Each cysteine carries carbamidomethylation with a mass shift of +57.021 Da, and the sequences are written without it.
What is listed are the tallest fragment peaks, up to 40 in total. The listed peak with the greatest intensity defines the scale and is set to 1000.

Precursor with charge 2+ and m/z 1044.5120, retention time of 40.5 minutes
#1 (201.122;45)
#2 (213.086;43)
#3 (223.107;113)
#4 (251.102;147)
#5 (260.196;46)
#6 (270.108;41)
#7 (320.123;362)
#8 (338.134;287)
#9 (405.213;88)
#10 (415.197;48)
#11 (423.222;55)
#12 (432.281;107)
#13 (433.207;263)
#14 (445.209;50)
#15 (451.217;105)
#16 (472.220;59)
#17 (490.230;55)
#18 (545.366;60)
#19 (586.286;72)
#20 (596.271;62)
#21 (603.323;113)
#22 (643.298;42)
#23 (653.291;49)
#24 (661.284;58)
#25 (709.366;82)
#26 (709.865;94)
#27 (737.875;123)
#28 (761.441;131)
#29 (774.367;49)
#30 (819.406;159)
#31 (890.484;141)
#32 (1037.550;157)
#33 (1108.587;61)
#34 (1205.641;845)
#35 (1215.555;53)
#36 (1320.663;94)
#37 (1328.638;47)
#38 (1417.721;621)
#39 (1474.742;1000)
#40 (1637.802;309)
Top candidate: SYSLYGPDPAFQ[Deamidated]SEITALK
Est. probability: 99%
Modified residues: deamidation on Q12 | Molecular formula: C96H142N20O32 | Explained intensity: 92% | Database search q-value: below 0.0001 | Protein's organism: Ferrimicrobium acidiphilum
Fragment assignments:
260.20  y2
432.28  y4
545.37  y5
761.44  y7
890.48  y8
1037.55  y9
1108.59  y10
1205.64  y11
603.32  y11(2+)
1320.66  y12
1417.72  y13
709.37  y13(2+)
1474.74  y14
737.88  y14(2+)
1637.80  y15
819.41  y15(2+)
251.10  b2
338.13  b3
451.22  b4
320.12  b3-18
433.21  b4-18
596.27  b5-18
653.29  b6-18
223.11  a2
423.22  a4
201.12  internal-SL
213.09  internal-PD
270.11  internal-GPD
445.21  internal-PAFQ[Deamidated]
661.28  internal-PAFQ[Deamidated]SE
709.87  y13(2+) iso1

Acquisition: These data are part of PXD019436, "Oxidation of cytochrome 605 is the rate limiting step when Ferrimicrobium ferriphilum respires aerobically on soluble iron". The sample was taken from Ferrimicrobium acidiphilum DSM 19497. Sample conditions: strain: DSM 19497; material: cells. Digestion protease: trypsin. The instrument was Orbitrap Fusion, and the fragmentation method was HCD.